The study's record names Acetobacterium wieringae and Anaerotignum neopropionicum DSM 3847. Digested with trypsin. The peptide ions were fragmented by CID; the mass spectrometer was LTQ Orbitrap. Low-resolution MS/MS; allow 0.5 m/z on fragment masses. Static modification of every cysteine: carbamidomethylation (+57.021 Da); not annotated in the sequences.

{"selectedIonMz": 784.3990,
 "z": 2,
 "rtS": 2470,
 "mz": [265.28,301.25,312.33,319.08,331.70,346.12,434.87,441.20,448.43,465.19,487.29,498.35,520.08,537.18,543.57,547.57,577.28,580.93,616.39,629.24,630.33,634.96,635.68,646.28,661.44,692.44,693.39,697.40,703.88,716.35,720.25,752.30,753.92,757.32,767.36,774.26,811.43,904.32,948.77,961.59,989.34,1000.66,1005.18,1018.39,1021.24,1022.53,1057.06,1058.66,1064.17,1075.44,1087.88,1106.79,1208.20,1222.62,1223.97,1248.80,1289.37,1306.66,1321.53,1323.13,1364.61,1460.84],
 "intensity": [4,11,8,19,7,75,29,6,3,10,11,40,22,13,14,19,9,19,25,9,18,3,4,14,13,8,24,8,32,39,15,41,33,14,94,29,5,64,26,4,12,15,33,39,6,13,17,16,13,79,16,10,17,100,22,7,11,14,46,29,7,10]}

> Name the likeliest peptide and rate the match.
M(+15.99)VVFGGGFPIVEDGK
Confidence: 0.99
Next best: none

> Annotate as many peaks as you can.
ion	m/z
y3	319.08
y7	757.32
y8	904.32
y9	961.59
y10	1018.39
y11	1075.44
y12	1222.62
y13	1321.53
y13^2	661.44
b3	346.12
b8	811.43
b10	1021.24
b13	1364.61
b7-H2O	646.28
a4	465.19